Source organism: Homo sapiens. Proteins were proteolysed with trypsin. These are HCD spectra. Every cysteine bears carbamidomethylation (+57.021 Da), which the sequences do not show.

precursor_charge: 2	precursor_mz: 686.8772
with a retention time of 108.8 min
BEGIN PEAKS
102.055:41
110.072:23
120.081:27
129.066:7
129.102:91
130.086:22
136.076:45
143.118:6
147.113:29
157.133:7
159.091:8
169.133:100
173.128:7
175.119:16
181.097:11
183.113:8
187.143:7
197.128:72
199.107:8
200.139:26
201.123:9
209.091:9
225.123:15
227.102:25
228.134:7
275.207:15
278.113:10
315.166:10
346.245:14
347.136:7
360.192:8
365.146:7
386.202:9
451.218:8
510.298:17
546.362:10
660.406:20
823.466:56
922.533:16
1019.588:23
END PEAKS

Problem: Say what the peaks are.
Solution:
y1 147.113
y2 275.207
y3 346.245
y5 546.362
y6 660.406
y7 823.466
y8 922.533
y9 1019.588
y9^2 510.298
b2 225.123
b4 451.218
y1-18 129.102
y1-17 130.086
a2 197.128
int. SL-28 173.128
int. SL-18 183.113
int. EP-28 199.107
int. AK 200.139
int. SL 201.123
int. EP-18 209.091
int. EP 227.102
int. YN 278.113
int. NSL 315.166
int. YNS-18 347.136
int. PVY 360.192
int. YNS 365.146
int. NSLA 386.202
E immonium 102.055
Y immonium 136.076

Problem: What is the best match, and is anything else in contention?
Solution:
- [Gln->pyro-Glu]-QLEPVYNSLAKK | almost certain, 99%

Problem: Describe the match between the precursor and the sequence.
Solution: The theoretical m/z is 686.8772, which gives an error of 0.0 ppm.